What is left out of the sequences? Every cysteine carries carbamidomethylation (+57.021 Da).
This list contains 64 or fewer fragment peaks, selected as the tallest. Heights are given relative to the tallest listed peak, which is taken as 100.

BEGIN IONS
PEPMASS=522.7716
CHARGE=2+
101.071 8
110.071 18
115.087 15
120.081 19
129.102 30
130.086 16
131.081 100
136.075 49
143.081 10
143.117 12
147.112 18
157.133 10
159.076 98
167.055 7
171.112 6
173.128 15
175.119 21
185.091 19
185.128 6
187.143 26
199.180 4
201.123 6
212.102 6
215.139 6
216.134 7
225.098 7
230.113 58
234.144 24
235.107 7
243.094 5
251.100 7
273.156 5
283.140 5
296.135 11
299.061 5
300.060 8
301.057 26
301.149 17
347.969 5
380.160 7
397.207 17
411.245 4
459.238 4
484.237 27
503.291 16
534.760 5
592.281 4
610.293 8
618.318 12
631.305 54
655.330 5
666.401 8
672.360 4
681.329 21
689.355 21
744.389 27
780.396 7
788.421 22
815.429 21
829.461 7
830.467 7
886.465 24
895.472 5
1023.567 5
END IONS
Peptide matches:
#1 SAAAIFSYSK	confident, 99%
Modifications: none | Precursor error: -0.1 ppm | Intensity explained: 64% | Measured neutral mass: 1043.529 Da | Order not shown by the fragments: S1-A2
Fragment matches: y1 at 147.112, y2 at 234.144, y3 at 397.207, y4 at 484.237, y5 at 631.305, y6 at 744.389, y7 at 815.429, y8 at 886.465, b2 at 159.076, b3 at 230.113, b4 at 301.149, y1-18 at 129.102, y1-17 at 130.086, y2-18 at 216.134, b3-18 at 212.102, b4-18 at 283.140, a2 at 131.081, a4 at 273.156, internal AA-28 at 115.087, internal AA at 143.081, internal AI-28 at 157.133, internal AI at 185.128, internal FS at 235.107, internal SY at 251.100, immonium F at 120.081, immonium Y at 136.075

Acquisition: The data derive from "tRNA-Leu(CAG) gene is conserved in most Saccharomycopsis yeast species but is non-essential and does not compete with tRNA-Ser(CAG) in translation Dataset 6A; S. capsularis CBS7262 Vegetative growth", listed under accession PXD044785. The sample was sourced from Saccharomycopsis capsularis. The sample: strain: CBS7262; material: cells; time: vegetative growth, 3 days; medium: YPD agar. The proteins were cleaved with trypsin. The data come from Q Exactive. Where isotope peaks gave a fragment's charge, it was converted to its singly charged m/z.